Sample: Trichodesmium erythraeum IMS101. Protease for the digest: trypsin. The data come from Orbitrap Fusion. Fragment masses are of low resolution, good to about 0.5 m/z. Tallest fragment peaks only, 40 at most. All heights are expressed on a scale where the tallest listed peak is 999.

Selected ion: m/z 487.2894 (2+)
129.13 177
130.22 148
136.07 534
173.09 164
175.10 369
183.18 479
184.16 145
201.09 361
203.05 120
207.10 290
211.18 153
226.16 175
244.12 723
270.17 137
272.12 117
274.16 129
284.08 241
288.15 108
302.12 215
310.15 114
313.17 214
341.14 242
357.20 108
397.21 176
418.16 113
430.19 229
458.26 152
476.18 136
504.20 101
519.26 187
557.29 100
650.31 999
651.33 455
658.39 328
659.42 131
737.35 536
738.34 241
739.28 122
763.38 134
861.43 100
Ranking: {"IPIPSGVYK": "probable, 90%"}
Modified residues: none; Calculated mass: 972.5644 Da; Precursor mass error: -0.2 ppm; Intensity explained: 31%; Bonds covered: 3 of 8; Neutral mass: 972.564 Da
Assigned peaks:
- y1-H2O, 129.13
- imm. Y, 136.07
- a2, 183.18
- b2, 211.18
- y2, 310.15
- y6, 650.31
- y6 iso1, 651.33
- y7, 763.38